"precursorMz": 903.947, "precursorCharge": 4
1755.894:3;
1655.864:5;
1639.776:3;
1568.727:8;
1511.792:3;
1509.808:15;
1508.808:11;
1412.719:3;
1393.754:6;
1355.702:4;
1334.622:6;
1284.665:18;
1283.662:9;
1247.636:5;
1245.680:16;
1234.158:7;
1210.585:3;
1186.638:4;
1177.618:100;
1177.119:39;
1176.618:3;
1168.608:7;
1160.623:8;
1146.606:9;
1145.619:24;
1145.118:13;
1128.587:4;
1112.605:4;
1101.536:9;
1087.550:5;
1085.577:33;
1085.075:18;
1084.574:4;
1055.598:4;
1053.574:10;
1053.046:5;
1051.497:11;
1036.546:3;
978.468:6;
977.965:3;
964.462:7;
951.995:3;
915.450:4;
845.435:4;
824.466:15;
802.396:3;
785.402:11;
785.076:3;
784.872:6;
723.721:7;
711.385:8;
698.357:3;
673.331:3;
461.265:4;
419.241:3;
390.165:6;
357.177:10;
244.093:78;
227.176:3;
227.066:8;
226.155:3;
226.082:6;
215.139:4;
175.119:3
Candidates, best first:
#1 EIHLAFLPYEAQVFSLDAPHSTYNLYC(pam)PFR (confidence 0.35)
Neutral mass: 3611.759 Da
Fragment matches:
- b(11), 1284.67
- b(7), 824.47
- y(17)++, 1051.50
- y(12), 1568.73
- b(6), 711.39
- y(12)++, 784.87
- y(16)++ isotope, 978.47
- y(10), 1334.62
- b(24)+++, 915.45
- b(8)++, 461.27
- a(2), 215.14
- b(9), 1084.57
- y(13), 1639.78
- y(1), 175.12
- b(12), 1412.72
- b(13), 1511.79
- b(12)-NH3++, 698.36
- y(16)++, 977.97
- y(3), 419.24

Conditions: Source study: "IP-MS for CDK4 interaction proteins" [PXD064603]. Source organism: Homo sapiens. Flag immunoprecipitation-mass spectrometry was used to find proteins that interact with CDK4, seeking deubiquitinases that control CDK4 stability. HEK-293T cells were transfected with Flag-tagged CDK4 or an empty Flag vector and the anti-Flag pull-downs were compared. Experimental condition: strain: HEK-293T; material: cells; genotype: Flag empty vector; treatment: anti-Flag immunoprecipitation; time: 48 h after transfection; extract: Flag M2-agarose pull-down, SDS-PAGE. Peptides were generated by digestion with trypsin. Fragment spectra were generated by HCD and measured on Orbitrap Fusion Lumos.